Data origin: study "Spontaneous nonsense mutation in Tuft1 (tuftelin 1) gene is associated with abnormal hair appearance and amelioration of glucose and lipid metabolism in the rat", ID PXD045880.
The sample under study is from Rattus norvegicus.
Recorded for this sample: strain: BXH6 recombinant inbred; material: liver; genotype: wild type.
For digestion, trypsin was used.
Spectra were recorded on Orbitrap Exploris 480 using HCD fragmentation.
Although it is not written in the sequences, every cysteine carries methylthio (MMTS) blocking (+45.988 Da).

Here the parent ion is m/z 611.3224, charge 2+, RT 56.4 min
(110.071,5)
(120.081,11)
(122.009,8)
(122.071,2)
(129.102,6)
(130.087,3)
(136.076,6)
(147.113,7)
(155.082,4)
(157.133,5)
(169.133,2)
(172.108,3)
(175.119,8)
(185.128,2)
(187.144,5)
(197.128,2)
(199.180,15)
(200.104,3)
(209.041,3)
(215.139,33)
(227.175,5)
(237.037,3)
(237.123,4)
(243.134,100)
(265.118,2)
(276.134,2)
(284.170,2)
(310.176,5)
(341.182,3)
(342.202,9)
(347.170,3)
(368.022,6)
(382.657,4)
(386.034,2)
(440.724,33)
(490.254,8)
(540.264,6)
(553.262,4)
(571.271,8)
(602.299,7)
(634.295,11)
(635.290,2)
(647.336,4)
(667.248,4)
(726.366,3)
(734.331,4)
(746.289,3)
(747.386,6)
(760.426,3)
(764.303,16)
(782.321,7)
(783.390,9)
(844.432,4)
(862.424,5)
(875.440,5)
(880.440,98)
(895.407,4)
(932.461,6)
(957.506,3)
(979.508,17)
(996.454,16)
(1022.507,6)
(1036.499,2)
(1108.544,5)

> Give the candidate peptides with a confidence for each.
IEVPGSVTEYK, very high, 99%

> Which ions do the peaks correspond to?
* 129.102 = y1-18
* 130.087 = y1-17
* 136.076 = Y immonium
* 147.113 = y1
* 155.082 = int. PG
* 169.133 = int. VP-28
* 197.128 = int. VP
* 215.139 = a2
* 243.134 = b2
* 310.176 = y2
* 341.182 = int. VPGS
* 342.202 = b3
* 440.724 = y8(2+)
* 490.254 = y9(2+)
* 540.264 = y4
* 571.271 = int. PGSVTE
* 726.366 = y6
* 783.390 = y7
* 862.424 = y8-18
* 880.440 = y8
* 979.508 = y9
* 1108.544 = y10